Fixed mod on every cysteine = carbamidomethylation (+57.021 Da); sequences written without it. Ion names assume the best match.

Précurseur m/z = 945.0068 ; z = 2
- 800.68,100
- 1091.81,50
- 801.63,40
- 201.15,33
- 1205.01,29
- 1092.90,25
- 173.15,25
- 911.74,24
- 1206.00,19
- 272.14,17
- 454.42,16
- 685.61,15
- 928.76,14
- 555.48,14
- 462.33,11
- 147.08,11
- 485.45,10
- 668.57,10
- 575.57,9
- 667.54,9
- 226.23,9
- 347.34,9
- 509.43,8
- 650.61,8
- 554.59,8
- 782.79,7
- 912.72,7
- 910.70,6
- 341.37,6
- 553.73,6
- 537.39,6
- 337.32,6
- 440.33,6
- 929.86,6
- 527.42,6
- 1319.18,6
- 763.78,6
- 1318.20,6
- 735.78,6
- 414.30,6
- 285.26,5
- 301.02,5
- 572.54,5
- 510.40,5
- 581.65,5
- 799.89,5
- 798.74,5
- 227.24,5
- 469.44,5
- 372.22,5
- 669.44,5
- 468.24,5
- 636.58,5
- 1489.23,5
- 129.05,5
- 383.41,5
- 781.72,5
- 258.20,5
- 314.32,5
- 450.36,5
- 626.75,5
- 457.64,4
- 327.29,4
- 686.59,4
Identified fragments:
m/z 147.08: y1 +K
m/z 347.34: y3 +SL
m/z 462.33: y4 +D
m/z 575.57: y5 +L
m/z 800.68: y7 +PQ
m/z 928.76: y8 +Q
m/z 1091.81: y9 +Y
m/z 1205.01: y10 +L
m/z 201.15: b2 +SL
m/z 272.14: b3 +A
m/z 572.54: b6 +EGN
m/z 685.61: b7 +L
m/z 798.74: b8 +L
m/z 782.79: y7-H2O
m/z 910.70: y8-H2O
m/z 911.74: y8-NH3
m/z 383.41: b4-H2O
m/z 440.33: b5-H2O
m/z 554.59: b6-H2O
m/z 555.48: b6-NH3
m/z 667.54: b7-H2O
m/z 668.57: b7-NH3
m/z 781.72: b8-NH3
m/z 173.15: a2
m/z 669.44: b7-NH3 M+1
m/z 801.63: y7 M+1
m/z 912.72: y8-NH3 M+1
m/z 929.86: y8 M+1
m/z 1092.90: y9 M+1
m/z 1206.00: y10 M+1
Proposed peptide: SLAEGNLLYQPQLDSLK (high, 99%)
Modified residues: none; Error: +2.6 ppm; Explained intensity: 72%; Bond coverage: 11 of 16; Observed mass: 1887.999 Da; Residues whose order the peaks leave open: S1-L2, E4-N6, P11-Q12, S15-L16

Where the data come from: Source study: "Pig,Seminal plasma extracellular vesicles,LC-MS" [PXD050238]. This sample is of Sus scrofa domesticus origin. Sample conditions: strain: Yorkshire; material: seminal plasma extracellular vesicles; extract: ultracentrifugation-isolated vesicles, urea lysis, FASP trypsin digest. Protease used: trypsin. Acquisition details: instrument Orbitrap Fusion, fragmentation HCD. Expect fragment mass errors of up to 0.5 m/z.